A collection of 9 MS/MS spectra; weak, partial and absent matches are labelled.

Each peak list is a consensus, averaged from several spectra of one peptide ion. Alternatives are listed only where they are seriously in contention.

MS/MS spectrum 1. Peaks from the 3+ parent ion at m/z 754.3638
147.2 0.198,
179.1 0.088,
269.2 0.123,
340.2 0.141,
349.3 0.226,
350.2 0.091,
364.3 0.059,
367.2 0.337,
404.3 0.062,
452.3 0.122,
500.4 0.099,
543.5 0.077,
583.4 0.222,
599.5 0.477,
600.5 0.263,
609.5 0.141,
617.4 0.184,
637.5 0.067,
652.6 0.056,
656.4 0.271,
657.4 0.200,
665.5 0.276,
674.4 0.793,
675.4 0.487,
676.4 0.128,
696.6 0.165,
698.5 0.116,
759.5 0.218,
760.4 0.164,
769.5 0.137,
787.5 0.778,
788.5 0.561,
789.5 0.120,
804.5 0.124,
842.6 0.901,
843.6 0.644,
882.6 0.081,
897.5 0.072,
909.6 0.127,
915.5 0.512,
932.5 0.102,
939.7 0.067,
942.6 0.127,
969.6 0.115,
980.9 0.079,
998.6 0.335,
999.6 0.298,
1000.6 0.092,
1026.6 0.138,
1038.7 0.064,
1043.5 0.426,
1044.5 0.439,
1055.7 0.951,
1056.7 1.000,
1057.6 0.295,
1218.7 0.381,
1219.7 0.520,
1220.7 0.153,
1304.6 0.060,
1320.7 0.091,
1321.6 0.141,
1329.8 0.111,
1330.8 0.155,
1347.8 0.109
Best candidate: DHNYSGLQQYGGVSGVAHMLK [0.99]
Bond coverage: 13 of 20; Order taken from the database: D1-N3, Y4-S5, S14-G15, A17-L20
Fragment ions: {"y(1)": 147.2, "y(5)": 599.5, "y(6)": 698.5, "y(8)": 842.6, "y(10)": 998.6, "y(11)": 1055.7, "y(12)": 1218.7, "b(3)": 367.2, "b(5)": 617.4, "b(6)": 674.4, "b(7)": 787.5, "b(8)": 915.5, "b(9)": 1043.5, "b(12)": 1320.7, "y(11)-NH3": 1038.7, "y(13)-NH3": 1329.8, "b(3)-H2O": 349.3, "b(6)-H2O": 656.4, "b(7)-H2O": 769.5, "b(8)-H2O": 897.5, "b(9)-NH3": 1026.6, "a(7)": 759.5}

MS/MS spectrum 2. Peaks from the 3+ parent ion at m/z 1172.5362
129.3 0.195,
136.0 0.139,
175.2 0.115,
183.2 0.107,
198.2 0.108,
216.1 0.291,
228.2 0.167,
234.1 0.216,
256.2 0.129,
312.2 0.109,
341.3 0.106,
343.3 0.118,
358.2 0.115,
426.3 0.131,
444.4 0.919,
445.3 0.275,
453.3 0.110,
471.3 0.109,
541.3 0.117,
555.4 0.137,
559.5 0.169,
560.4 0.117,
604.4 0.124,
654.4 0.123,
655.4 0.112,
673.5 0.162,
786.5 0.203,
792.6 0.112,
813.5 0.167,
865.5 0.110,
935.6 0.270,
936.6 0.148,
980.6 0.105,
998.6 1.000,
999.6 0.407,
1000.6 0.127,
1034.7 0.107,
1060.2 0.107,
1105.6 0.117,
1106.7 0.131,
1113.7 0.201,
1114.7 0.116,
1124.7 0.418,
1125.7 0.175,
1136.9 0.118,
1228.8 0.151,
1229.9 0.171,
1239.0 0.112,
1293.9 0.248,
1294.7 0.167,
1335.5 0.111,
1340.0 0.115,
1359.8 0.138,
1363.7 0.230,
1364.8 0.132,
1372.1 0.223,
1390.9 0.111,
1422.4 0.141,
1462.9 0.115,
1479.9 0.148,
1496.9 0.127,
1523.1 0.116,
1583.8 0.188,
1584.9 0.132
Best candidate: AAINTSNTGVEEAM(+15.99)N(+0.98)WLLSHMDDPDINDPISK [0.85]; or AAINTSNTGVEEAMN(+0.98)W(+15.99)LLSHMDDPDINDPISK [0.10]
Bond coverage: 16 of 31; Order taken from the database: A1-I3, N4-T5, N7-T8, G9-E11, E12-L18, P24-D25, P29-I30, S31-K32
Fragment ions under the best match: {"y(2)": 234.1, "y(4)": 444.4, "y(5)": 559.5, "y(6)": 673.5, "y(7)": 786.5, "y(9)": 998.6, "y(10)": 1113.7, "y(11)": 1228.8, "y(12)": 1359.8, "y(13)": 1496.9, "y(14)": 1583.8, "y(14)++": 792.6, "y(21)++": 1229.9, "y(24)++": 1372.1, "y(26)++": 1479.9, "b(3)": 256.2, "b(5)": 471.3, "b(26)++": 1422.4, "y(9)-H2O": 980.6, "b(5)-H2O": 453.3, "b(7)-H2O": 654.4, "b(9)-NH3": 813.5, "a(3)": 228.2, "b(6)-NH3 or y(5)-H2O": 541.3, "y(4) M+1": 445.3, "y(9) M+1": 999.6, "y(10) M+1": 1114.7, "y(14) M+1": 1584.9}

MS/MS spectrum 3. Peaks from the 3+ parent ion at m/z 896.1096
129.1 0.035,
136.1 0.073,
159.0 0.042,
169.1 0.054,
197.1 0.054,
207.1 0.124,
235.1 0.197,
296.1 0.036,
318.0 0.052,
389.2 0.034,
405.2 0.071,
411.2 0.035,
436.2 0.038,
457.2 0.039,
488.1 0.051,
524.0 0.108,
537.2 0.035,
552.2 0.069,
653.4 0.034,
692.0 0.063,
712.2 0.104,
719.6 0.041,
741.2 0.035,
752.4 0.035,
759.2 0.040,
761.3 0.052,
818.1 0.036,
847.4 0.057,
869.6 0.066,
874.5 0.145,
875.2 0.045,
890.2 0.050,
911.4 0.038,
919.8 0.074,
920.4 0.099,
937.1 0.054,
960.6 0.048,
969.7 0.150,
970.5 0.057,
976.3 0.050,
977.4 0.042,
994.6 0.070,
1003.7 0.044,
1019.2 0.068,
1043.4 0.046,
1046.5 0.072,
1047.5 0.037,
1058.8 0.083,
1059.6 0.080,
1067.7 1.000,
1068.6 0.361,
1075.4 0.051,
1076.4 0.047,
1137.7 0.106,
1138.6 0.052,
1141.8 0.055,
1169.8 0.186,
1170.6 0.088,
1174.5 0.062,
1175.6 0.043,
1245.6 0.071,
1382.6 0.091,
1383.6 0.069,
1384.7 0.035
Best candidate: AYIGM(+15.99)PVVTN(+0.98)AAVHAVVEEQGRDDK [0.90]; or AYIGM(+15.99)PVVTNAAVHAVVEEQ(+0.98)GRDDK [0.10]
Bond coverage: 10 of 24; Order taken from the database: A1-Y2, P6-V7, V8-A12, V17-K25
Fragment ions under the best match: {"y(9)": 1075.4, "y(10)": 1174.5, "y(11)": 1245.6, "y(12)": 1382.6, "y(12)++": 692.0, "y(13)++": 741.2, "y(18)++": 969.7, "y(20)++": 1067.7, "y(22)++": 1169.8, "b(2)": 235.1, "b(4)": 405.2, "b(5)": 552.2, "y(1)-H2O": 129.1, "b(10)-NH3": 1046.5, "a(2)": 207.1, "b(14)-H2O++ or y(20)+++": 712.2, "immonium Y": 136.1, "b(10)-NH3 M+1": 1047.5, "y(10) M+1": 1175.6, "y(12) M+1": 1383.6}

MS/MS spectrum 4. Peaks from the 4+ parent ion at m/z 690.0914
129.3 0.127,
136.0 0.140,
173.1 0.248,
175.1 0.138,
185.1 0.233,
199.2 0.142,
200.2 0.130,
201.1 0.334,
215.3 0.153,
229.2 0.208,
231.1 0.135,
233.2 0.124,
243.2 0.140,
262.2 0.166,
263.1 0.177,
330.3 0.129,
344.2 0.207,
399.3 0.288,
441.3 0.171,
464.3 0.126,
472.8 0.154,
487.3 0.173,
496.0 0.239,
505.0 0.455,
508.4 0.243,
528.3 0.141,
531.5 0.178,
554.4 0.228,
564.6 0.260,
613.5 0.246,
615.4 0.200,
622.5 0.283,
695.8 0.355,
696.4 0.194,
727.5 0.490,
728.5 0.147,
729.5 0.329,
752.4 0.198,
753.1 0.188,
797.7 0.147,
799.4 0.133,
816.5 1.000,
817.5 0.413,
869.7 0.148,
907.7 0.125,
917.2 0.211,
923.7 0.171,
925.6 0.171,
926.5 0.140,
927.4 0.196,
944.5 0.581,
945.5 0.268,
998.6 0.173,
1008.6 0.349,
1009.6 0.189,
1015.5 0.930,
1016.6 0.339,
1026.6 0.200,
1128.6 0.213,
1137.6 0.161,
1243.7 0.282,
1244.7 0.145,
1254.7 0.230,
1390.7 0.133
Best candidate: DDIIRNPTTVELFDIAQSNSEHSR [0.99]
Bond coverage: 19 of 23; Order taken from the database: I4-R5, P7-T8, V10-E11
Fragment ions: {"y(1)": 175.1, "y(2)": 262.2, "y(3)": 399.3, "y(4)": 528.3, "y(5)": 615.4, "y(6)": 729.5, "y(7)": 816.5, "y(8)": 944.5, "y(8)++": 472.8, "y(9)": 1015.5, "y(9)++": 508.4, "y(10)": 1128.6, "y(11)": 1243.7, "y(11)++": 622.5, "y(12)": 1390.7, "y(12)++": 695.8, "y(13)++": 752.4, "y(16)++": 917.2, "b(2)": 231.1, "b(3)": 344.2, "b(5)": 613.5, "b(6)": 727.5, "b(8)": 925.6, "b(9)": 1026.6, "b(11)": 1254.7, "b(16)++": 907.7, "y(7)-NH3": 799.4, "y(8)-NH3": 927.4, "b(9)-H2O": 1008.6, "b(6) M+1": 728.5, "y(7) M+1": 817.5, "y(8) M+1": 945.5, "y(9) M+1": 1016.6, "y(11) M+1": 1244.7}

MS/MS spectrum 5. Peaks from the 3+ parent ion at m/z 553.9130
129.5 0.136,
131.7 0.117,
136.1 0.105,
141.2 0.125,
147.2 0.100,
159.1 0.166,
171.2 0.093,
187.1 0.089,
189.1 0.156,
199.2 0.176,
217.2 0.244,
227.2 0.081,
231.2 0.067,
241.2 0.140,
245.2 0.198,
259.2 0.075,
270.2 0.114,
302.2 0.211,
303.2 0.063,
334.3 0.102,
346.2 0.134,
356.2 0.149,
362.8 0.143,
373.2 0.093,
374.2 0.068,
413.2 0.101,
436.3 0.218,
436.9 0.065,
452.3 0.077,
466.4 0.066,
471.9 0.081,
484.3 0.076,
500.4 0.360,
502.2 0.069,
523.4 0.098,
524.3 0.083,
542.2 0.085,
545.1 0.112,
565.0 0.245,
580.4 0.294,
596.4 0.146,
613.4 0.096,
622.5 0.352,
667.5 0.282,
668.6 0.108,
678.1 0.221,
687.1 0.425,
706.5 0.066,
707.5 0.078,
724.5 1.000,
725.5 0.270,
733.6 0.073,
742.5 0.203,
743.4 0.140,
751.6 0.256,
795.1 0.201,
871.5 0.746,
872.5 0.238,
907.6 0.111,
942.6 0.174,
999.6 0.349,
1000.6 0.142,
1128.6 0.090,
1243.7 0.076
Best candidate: ASEEDEGAFGSGGYRK [0.99]
Bond coverage: 14 of 15; Order taken from the database: Y14-R15
Fragment ions: {"y(1)": 147.2, "y(3)": 466.4, "y(4)": 523.4, "y(5)": 580.4, "y(6)": 667.5, "y(7)": 724.5, "y(7)++": 362.8, "y(8)": 871.5, "y(8)++": 436.3, "y(9)": 942.6, "y(9)++": 471.9, "y(10)": 999.6, "y(10)++": 500.4, "y(11)": 1128.6, "y(11)++": 565.0, "y(12)": 1243.7, "y(12)++": 622.5, "y(13)++": 687.1, "y(14)++": 751.6, "y(15)++": 795.1, "b(2)": 159.1, "y(7)-H2O": 706.5, "y(7)-NH3": 707.5, "y(12)-H2O++": 613.4, "y(13)-H2O++": 678.1, "y(14)-H2O++": 742.5, "b(2)-H2O": 141.2, "b(3)-H2O": 270.2, "y(6)++ or y(10)+++": 334.3, "immonium Y": 136.1, "y(6) M+1": 668.6, "y(7) M+1": 725.5, "y(8) M+1": 872.5, "y(10) M+1": 1000.6}

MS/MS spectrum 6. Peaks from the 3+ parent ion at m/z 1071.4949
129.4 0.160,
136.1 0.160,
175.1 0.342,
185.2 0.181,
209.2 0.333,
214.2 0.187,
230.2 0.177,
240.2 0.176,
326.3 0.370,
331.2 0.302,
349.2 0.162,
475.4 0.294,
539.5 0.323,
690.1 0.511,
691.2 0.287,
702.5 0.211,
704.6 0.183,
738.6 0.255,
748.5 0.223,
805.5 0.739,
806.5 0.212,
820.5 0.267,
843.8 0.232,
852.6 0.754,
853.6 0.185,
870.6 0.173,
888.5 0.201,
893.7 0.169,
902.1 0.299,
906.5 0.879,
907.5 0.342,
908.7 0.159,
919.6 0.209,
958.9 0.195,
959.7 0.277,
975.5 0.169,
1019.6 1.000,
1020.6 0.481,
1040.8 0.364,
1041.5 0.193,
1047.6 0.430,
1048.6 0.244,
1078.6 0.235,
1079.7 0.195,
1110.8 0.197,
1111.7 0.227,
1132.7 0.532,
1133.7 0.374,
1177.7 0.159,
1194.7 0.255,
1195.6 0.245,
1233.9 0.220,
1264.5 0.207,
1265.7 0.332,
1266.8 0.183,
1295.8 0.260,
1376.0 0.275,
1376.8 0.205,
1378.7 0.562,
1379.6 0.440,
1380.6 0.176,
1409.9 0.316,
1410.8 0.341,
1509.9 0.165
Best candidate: AHSGDVHC(+57.02)VDWN(+0.98)PLDVNYILTGSADNSVR [0.55]; or AHSGDVHC(+57.02)VDWNPLDVN(+0.98)YILTGSADNSVR [0.40]
Fragment ions under the best match: {"y(1)": 175.1, "y(4)": 475.4, "y(6)++": 331.2, "y(7)": 748.5, "y(8)": 805.5, "y(9)": 906.5, "y(10)": 1019.6, "y(11)": 1132.7, "y(12)": 1295.8, "y(13)": 1409.9, "b(2)": 209.2, "b(7)": 704.6, "b(10)": 1078.6, "b(11)": 1264.5, "b(17)++": 959.7, "b(18)++": 1040.8, "y(9)-H2O": 888.5, "immonium Y": 136.1, "y(8) M+1": 806.5, "y(9) M+1": 907.5, "y(10) M+1": 1020.6, "b(10) M+1": 1079.7, "y(11) M+1": 1133.7, "y(13) M+1": 1410.8}

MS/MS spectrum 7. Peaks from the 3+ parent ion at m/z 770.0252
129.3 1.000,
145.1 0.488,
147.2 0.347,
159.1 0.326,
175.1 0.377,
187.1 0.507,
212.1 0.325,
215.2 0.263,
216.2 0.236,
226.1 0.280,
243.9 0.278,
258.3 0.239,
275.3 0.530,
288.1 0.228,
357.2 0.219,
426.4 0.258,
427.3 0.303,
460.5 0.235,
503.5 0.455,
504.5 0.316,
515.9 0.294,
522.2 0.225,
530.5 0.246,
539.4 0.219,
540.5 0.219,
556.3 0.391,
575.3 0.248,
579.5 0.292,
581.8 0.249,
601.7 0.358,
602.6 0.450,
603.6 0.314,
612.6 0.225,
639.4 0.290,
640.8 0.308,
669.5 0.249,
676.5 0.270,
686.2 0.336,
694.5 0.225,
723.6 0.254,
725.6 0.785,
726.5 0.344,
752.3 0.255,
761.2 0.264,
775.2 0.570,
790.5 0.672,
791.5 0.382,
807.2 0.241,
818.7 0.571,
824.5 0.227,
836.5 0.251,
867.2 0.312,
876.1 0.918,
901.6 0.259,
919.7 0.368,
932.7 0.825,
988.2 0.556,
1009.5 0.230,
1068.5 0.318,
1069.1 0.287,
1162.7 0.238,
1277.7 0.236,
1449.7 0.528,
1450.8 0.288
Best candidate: ATGSQLDSVGDDDQEGMVLDKK [0.99]
Bond coverage: 14 of 21; Order taken from the database: A1-T2, G3-Q5, G10-D11, D13-Q14, G16-M17, L19-D20
Fragment ions: {"y(1)": 147.2, "y(2)": 275.3, "y(4)": 503.5, "y(5)": 602.6, "y(7)": 790.5, "y(8)": 919.7, "y(8)++": 460.5, "y(10)": 1162.7, "y(10)++": 581.8, "y(11)": 1277.7, "y(11)++": 639.4, "y(13)": 1449.7, "y(13)++": 725.6, "y(14)++": 775.2, "y(15)++": 818.7, "y(16)++": 876.1, "y(17)++": 932.7, "y(20)++": 1068.5, "y(2)-NH3": 258.3, "y(8)-H2O": 901.6, "a(2)": 145.1, "y(7) M+1": 791.5, "y(13) M+1": 1450.8}

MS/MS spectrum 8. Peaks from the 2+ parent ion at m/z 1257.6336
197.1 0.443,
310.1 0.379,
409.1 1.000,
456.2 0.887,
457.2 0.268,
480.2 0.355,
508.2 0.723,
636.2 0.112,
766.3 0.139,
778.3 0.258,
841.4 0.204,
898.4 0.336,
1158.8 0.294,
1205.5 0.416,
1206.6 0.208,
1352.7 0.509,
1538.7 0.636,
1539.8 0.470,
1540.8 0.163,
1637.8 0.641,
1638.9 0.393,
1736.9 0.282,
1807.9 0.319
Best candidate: AQPDPVVAVVADFFC(+57.02)GWAQPLAR [0.90]
Bond coverage: 9 of 22; Order taken from the database: A1-V7, A11-D12, F14-C15, W17-Q19, P20-R23
Fragment ions: {"y(4)": 456.2, "y(7)": 841.4, "y(8)": 898.4, "y(10)": 1205.5, "y(11)": 1352.7, "y(13)": 1538.7, "y(14)": 1637.8, "y(15)": 1736.9, "y(16)": 1807.9, "b(8)": 778.3, "y(4) M+1": 457.2, "y(10) M+1": 1206.6, "y(13) M+1": 1539.8, "y(14) M+1": 1638.9}

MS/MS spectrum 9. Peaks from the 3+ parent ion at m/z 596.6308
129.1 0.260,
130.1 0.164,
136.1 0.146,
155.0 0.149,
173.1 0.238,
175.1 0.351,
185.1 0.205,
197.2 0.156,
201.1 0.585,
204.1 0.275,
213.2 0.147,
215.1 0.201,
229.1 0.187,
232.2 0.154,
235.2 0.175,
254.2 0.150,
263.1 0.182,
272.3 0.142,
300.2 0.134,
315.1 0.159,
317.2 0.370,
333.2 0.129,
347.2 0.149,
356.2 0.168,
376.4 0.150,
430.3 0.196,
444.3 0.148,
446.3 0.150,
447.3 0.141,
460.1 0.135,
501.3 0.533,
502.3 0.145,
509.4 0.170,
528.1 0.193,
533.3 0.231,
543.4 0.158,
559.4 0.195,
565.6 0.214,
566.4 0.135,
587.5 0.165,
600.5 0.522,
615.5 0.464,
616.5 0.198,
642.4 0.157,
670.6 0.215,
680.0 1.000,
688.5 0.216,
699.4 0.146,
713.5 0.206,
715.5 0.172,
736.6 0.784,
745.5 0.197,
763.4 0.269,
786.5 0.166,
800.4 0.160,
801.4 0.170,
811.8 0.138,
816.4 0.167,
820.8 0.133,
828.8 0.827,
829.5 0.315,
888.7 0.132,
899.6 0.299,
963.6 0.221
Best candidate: EC(+57.02)PGVVSC(+57.02)ADIVALAAR [0.99]
Bond coverage: 9 of 16; Order taken from the database: E1-V5, S7-C8, A9-D10
Fragment ions: {"y(1)": 175.1, "y(3)": 317.2, "y(4)": 430.3, "y(5)": 501.3, "y(6)": 600.5, "y(7)": 713.5, "y(9)": 899.6, "b(5)": 543.4, "b(6)": 642.4, "b(13)++": 680.0, "b(14)++": 736.6, "y(3)-NH3": 300.2, "y(5) M+1": 502.3}

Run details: Sample: Zea mays. Fragmentation mode: HCD. The fragment scans are low resolution (about ±0.5 m/z).